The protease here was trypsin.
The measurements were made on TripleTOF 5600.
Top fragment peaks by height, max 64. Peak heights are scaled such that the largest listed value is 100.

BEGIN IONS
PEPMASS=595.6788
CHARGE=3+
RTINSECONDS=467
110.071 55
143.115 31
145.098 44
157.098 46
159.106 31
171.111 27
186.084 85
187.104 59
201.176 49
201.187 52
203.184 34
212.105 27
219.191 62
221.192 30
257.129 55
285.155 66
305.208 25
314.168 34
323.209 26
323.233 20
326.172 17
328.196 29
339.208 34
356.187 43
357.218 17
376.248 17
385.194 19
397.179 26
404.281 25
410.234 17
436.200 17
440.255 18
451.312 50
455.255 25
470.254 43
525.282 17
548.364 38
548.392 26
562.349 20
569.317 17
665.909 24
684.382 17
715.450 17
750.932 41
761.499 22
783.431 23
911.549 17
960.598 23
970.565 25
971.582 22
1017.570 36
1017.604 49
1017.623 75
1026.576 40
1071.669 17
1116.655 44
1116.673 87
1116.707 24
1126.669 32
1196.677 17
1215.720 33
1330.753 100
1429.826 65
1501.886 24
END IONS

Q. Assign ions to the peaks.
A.
y1 451.312
y2 548.364
y4 761.499
y6 960.598
y7 1017.604
y8 1116.673
y9 1215.720
y10 1330.753
y11 1429.826
y12++ 750.932
b2 157.098
b3 285.155
b4 356.187
b5 455.255
a4 328.196
VDV internal 314.168
intact tag 305.208

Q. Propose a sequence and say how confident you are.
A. VGQAVDVVGQAGRPK[+304.2054]
Confidence in the match: 99%

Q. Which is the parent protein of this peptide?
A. 26S proteasome non-ATPase regulatory subunit 2 homolog (Ahy_A03g015199, A0A445E060), residues 826 to 840.

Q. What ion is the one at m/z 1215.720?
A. m/z 1215.720 is identified as y9, representing the last 9 residues (VVGQAGRPK), charge 1+.

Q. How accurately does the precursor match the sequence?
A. -3.7 ppm, based on a calculated m/z of 595.6810.

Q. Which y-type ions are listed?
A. y1, y2, y4, y6, y7, y8, y9, y10, y11 and y12.